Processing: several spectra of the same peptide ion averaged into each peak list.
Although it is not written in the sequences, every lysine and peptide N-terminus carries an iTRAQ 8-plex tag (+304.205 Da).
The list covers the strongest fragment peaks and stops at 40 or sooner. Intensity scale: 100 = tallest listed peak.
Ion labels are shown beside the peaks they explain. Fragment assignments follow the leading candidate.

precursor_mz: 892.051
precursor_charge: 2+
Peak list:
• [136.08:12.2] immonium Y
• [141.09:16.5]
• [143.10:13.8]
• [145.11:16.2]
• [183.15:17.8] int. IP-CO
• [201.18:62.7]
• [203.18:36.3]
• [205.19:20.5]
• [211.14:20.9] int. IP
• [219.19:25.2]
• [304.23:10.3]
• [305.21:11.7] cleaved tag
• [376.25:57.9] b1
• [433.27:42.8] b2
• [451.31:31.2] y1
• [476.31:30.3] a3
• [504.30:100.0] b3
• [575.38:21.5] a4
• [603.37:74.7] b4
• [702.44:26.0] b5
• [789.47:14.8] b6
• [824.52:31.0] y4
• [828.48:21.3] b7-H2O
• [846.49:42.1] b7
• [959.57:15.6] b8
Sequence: AGAVVSGIPLYK [near certain]
Elemental formula: C69[13C]14H139N19[15N]2O21
Explained intensity: 74%
Species: Arabidopsis thaliana

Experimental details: The sample originates from Arabidopsis thaliana. Fragmentation | HCD.